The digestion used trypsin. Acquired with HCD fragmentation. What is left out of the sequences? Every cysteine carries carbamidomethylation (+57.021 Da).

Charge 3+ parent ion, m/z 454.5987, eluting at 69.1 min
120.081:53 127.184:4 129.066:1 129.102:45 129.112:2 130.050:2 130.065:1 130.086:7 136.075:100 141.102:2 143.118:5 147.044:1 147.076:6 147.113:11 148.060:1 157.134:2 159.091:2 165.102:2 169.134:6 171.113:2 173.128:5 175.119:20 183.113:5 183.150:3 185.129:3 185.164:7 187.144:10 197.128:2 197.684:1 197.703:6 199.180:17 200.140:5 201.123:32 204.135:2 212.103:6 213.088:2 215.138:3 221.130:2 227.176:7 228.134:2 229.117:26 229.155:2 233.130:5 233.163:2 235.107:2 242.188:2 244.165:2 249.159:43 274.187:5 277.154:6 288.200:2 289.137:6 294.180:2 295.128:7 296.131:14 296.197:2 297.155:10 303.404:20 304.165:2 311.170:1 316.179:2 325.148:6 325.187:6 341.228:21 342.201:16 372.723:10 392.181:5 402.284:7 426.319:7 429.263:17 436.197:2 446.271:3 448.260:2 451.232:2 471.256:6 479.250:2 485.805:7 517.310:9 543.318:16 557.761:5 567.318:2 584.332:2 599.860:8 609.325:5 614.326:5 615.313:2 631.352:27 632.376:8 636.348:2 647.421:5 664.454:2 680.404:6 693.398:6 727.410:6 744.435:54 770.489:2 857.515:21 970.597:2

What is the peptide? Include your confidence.
YLDLILNDKVR - 99%

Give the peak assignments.
imm. R: 129.112
imm. Y: 136.075
y1: 175.119
int. LI-28: 199.180
int. LN-28: 200.140
int. LD-28: 201.123
int. LI: 227.176
int. LN: 228.134
int. LD: 229.117
a2: 249.159
y2: 274.187
b2: 277.154
y5^2: 316.179
int. LDL: 342.201
y6^2: 372.723
b3: 392.181
y3: 402.284
y7^2: 429.263
int. LNDK: 471.256
y8^2: 485.805
y4: 517.310
y9^2: 543.318
y10^2: 599.860
y5-17: 614.326
y5: 631.352
y6-17: 727.410
y6: 744.435
y7: 857.515
y8: 970.597

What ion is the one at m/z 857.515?
The ion observed at m/z 857.515 is y7. It represents the last 7 residues (ILNDKVR), charge 1+.

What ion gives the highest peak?
Ion imm. Y is the peak at m/z 136.075: the immonium ion of tyrosine.

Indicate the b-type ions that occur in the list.
b2 and b3.

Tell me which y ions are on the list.
y1, y2, y3, y4, y5, y6, y7, y8, y9 and y10.